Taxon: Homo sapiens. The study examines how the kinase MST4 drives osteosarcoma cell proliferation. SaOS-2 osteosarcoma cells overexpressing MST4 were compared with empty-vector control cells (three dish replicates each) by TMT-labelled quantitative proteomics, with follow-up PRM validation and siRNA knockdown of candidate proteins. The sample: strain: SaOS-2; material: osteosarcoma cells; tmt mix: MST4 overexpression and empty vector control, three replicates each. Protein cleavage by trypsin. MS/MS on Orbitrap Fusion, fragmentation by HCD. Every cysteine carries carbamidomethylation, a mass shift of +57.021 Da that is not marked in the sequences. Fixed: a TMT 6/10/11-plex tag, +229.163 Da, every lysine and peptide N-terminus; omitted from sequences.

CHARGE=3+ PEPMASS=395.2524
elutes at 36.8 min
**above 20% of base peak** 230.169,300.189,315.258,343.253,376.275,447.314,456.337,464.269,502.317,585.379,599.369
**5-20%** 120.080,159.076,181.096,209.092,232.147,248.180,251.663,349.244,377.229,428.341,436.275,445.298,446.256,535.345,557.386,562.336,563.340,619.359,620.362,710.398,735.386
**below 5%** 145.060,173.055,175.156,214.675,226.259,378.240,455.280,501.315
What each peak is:
- cleaved tag, 230.169
- y3++, 251.663
- y4++, 300.189
- a1, 315.258
- b1, 343.253
- y1, 376.275
- a2, 428.341
- y2, 445.298
- b2, 456.337
- y3, 502.317
- a3, 557.386
- b3, 585.379
- y4, 599.369
- y5-H2O, 710.398
Interpretation: LIEPGS[Dehydrated]K
Reliability: high
Could also be: none found
Error: -2.1 ppm | Share of listed intensity explained: 70% | Backbone bonds with an ion: 6 of 6 | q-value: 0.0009 | Source protein: Switch-associated protein 70 (SWAP70, Q9UH65)